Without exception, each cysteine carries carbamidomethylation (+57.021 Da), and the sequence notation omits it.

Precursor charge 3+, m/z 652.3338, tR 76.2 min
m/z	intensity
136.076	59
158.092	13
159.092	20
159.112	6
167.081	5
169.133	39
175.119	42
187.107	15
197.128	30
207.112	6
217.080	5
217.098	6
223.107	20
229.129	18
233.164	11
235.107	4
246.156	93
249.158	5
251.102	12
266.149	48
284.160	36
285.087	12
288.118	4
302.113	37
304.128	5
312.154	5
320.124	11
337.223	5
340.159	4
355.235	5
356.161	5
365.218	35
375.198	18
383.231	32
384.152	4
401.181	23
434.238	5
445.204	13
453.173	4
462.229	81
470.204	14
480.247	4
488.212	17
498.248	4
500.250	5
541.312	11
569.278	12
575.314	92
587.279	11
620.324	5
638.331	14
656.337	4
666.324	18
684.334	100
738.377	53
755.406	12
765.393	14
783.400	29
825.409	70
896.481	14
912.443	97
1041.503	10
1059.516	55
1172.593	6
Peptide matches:
* PVSVWDVLFSSYLSEAR | 99%
Modified residues: none
Chemical formula: C91H135N21O27
Precursor mass error: -2.1 ppm
Cleavages seen: 14 of 16
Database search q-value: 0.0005
Residues the ladder does not order: P1-V2, W5-D6
Fragment annotation: 684.33 (b6) | 912.44 (y8) | 246.16 (y2) | 575.31 (y5) | 462.23 (y4) | 825.41 (y7) | 136.08 (imm. Y) | 1059.52 (y9) | 738.38 (y6) | 266.15 (b3-H2O) | 175.12 (y1) | 169.13 (a2) | 302.11 (internal WD) | 284.16 (b3) | 365.22 (b4-H2O) | 383.23 (b4) | 197.13 (b2) | 783.40 (b7) | 401.18 (internal VWD) | 159.09 (imm. W) | 223.11 (y4-NH3^2+) | 666.32 (b6-H2O) | 375.20 (y3) | 229.13 (y2-NH3) | 488.21 (internal SVWD) | 187.11 (internal VS) | 896.48 (b8) | 765.39 (b7-H2O) | 445.20 (y4-NH3) | 158.09 (y1-NH3) | 251.10 (internal SY) | 755.41 (a7) | 1041.50 (y9-H2O) | 207.11 (internal FS-CO) | 159.11 (internal VS-CO) | 217.10 (internal FS-H2O) | 1172.59 (y10) | 217.08 (internal SE) | 355.24 (a4) | 500.25 (internal VWDV) | 288.12 (internal SEA) | 235.11 (internal FS) | 656.34 (a6)

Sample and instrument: The sample material stems from Homo sapiens. Recorded for this sample: material: skin, inner arm (sun-protected). Enzymatic digestion was performed using trypsin. Instrument = LTQ Orbitrap Velos.